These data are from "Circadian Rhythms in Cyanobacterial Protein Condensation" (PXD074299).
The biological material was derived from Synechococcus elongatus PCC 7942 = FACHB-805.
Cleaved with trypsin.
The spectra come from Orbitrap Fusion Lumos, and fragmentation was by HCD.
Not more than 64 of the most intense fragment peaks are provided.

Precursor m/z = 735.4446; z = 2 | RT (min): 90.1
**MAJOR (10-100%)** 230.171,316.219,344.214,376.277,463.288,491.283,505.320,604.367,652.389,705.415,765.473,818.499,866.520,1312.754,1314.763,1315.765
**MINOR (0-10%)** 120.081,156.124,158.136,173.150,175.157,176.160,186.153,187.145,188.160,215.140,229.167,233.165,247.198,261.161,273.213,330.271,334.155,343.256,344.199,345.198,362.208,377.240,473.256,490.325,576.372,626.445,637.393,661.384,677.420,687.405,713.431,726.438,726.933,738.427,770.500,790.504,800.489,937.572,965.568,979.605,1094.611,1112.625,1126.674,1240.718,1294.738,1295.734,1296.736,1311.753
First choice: [TMT6plex]-NFITLFEK[TMT6plex] 0.99
Modified residues: a TMT 6/10/11-plex tag on the N-terminus and a TMT 6/10/11-plex tag on K8
Formula: C65[13C]8H114N12[15N]2O17
Explained intensity: 75%
Bonds covered: 7 of 7
From protein: Glycosyltransferase (Synpcc7942_0050, Q31S87)
Residues: 420-427
Protein's organism: Synechococcus elongatus
Precursor neutral mass: 1468.875 Da
Residues whose order the peaks leave open: none
Peak assignments: 120.081 (immonium F) | 187.145 (int(IT-CO)) | 215.140 (int(IT)) | 230.171 (tag ion) | 233.165 (int(FI-CO)) | 261.161 (int(FI)) | 316.219 (a1) | 344.199 (int(FIT-H2O)) | 344.214 (b1) | 362.208 (int(FIT)) | 376.277 (y1) | 463.288 (a2) | 491.283 (b2) | 505.320 (y2) | 576.372 (a3) | 604.367 (b3) | 652.389 (y3) | 677.420 (a4) | 687.405 (b4-H2O) | 705.415 (b4) | 726.438 (p-H2O++) | 726.933 (p-NH3++) | 765.473 (y4) | 790.504 (a5) | 800.489 (b5-H2O) | 818.499 (b5) | 866.520 (y5) | 937.572 (a6) | 965.568 (b6) | 979.605 (y6) | 1094.611 (b7) | 1126.674 (y7)